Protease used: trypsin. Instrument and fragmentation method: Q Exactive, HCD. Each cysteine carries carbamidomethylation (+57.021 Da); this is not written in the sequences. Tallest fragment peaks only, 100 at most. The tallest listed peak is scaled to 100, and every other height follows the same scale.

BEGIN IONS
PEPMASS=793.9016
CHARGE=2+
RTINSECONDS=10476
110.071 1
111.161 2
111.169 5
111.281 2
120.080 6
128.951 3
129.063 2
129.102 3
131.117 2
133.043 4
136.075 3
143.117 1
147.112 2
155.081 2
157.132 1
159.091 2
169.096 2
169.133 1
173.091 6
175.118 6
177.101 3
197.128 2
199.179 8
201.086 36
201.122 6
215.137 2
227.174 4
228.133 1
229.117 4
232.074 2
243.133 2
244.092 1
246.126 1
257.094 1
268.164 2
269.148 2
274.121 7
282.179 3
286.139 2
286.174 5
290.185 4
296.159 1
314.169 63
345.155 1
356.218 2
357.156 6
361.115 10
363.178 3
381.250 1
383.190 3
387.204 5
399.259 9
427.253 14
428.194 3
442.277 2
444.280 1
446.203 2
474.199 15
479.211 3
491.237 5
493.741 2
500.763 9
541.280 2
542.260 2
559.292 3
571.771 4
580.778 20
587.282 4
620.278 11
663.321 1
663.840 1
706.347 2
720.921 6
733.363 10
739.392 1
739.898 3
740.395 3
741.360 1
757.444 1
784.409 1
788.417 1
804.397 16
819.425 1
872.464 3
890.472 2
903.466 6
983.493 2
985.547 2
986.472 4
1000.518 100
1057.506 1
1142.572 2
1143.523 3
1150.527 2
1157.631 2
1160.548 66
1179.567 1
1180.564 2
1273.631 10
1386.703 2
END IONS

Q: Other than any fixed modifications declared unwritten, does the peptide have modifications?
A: The answer is no.

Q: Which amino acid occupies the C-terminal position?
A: R, arginine.

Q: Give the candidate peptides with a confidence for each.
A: AELICPVAIEQGMR (confidence 0.99)

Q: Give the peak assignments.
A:
- 133.043: imm(C(cam))
- 169.133: int. PV-CO
- 173.091: a2
- 175.118: y1
- 197.128: int. PV
- 199.179: int. LI-CO
- 201.086: b2
- 215.137: int. EL-CO
- 227.174: int. LI
- 243.133: int. EL
- 246.126: int. IC-CO
- 268.164: int. PVA
- 274.121: int. IC
- 286.174: a3
- 296.159: b3-H2O
- 314.169: b3
- 356.218: int. ELI
- 357.156: int. CPV
- 363.178: y3
- 381.250: int. PVAI
- 387.204: int. LIC
- 399.259: a4
- 427.253: b4
- 428.194: int. CPVA
- 491.237: y4
- 500.763: y9²⁺
- 559.292: a5
- 571.771: y10-H2O²⁺
- 580.778: y10²⁺
- 587.282: b5
- 620.278: y5
- 733.363: y6
- 804.397: y7
- 903.466: y8
- 983.493: y9-NH3
- 1000.518: y9
- 1143.523: y10-NH3
- 1160.548: y10
- 1273.631: y11
- 1386.703: y12

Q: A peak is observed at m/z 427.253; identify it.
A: The ion at m/z 427.253 is b4, corresponding to the first 4 residues (AELI), charge 1+.

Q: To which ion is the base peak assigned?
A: m/z 1000.518, ion y9, the last 9 residues (PVAIEQGMR), charge 1+.